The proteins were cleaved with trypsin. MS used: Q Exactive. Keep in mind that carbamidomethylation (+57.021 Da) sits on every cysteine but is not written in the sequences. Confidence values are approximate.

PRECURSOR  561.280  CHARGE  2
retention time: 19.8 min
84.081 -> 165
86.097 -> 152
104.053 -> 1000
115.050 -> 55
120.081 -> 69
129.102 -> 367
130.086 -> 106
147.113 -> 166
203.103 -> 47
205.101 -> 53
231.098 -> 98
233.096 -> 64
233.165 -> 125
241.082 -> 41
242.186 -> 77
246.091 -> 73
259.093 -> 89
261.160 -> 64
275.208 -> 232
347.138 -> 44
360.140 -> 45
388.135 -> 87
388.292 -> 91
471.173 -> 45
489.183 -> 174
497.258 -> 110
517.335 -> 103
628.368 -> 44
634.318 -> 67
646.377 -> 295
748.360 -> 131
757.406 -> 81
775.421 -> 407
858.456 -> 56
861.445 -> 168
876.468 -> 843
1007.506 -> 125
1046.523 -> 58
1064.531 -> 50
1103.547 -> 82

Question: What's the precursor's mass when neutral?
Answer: Mass (neutral) 1120.545 Da, computed as (m/z − 1.00728) × 2.

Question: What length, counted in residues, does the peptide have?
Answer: 10 amino acid residues.

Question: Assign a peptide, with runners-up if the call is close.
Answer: GGMTEEEIKK
Estimated confidence: 0.99
Also possible: none

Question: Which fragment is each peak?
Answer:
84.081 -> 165 immonium K-17
86.097 -> 152 immonium L/I
104.053 -> 1000 immonium M
115.050 -> 55 b2
120.081 -> 69 ?
129.102 -> 367 y1-18
130.086 -> 106 y1-17
147.113 -> 166 y1
203.103 -> 47 int. TE-28
205.101 -> 53 int. MT-28
231.098 -> 98 int. TE
233.096 -> 64 int. MT
233.165 -> 125 ?
241.082 -> 41 int. EE-18
242.186 -> 77 int. IK
246.091 -> 73 b3
259.093 -> 89 int. EE
261.160 -> 64 ?
275.208 -> 232 y2
347.138 -> 44 b4
360.140 -> 45 int. TEE
388.135 -> 87 int. EEE
388.292 -> 91 y3
471.173 -> 45 ?
489.183 -> 174 int. TEEE
497.258 -> 110 ?
517.335 -> 103 y4
628.368 -> 44 y5-18
634.318 -> 67 ?
646.377 -> 295 y5
748.360 -> 131 ?
757.406 -> 81 y6-18
775.421 -> 407 y6
858.456 -> 56 y7-18
861.445 -> 168 ?
876.468 -> 843 y7
1007.506 -> 125 y8
1046.523 -> 58 y9-18
1064.531 -> 50 y9
1103.547 -> 82 ?

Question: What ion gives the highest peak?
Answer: For m/z 104.053, the assignment is immonium M: the immonium ion of methionine.

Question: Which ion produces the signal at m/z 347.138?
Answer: The m/z 347.138 peak is b4, meaning the first 4 residues (GGMT), charge 1+.

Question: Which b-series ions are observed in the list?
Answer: b2, b3 and b4.

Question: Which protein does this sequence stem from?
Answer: Lipoprotein (TPHV1_20209, A0A0B7GVU3, Treponema phagedenis), residues 168 to 177 (not unique: other genes encoding it, 1).